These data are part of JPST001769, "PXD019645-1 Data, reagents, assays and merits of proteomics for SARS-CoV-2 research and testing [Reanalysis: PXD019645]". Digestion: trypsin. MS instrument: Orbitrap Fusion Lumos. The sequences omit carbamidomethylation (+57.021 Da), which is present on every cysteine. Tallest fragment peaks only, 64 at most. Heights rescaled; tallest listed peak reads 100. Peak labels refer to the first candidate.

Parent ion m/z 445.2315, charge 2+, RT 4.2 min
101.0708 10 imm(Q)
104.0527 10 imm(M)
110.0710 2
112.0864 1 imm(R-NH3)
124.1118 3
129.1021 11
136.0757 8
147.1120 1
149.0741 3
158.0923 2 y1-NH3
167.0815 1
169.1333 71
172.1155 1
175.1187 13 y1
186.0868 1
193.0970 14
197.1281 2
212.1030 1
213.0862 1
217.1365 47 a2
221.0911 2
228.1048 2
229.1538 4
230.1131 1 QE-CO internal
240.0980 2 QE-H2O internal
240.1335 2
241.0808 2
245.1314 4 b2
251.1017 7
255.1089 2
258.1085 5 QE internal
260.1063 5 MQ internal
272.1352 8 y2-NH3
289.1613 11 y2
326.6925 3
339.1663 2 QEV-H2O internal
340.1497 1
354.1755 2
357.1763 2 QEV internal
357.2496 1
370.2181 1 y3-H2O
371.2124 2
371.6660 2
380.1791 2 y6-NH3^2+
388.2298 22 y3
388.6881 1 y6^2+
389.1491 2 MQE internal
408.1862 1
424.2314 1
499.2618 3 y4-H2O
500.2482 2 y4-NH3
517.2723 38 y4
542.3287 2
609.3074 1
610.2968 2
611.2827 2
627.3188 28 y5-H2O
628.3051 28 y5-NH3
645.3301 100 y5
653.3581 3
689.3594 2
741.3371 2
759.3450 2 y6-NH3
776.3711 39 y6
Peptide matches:
* LMQEVNR, probability 0.99
Modified residues: none | Calculated mass: 888.4487 Da | Mass error: -0.3 ppm | Explained intensity: 70% | Bonds covered: 6 of 6 | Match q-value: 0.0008 | Neutral mass: 888.448 Da | Stretches of unproven order: none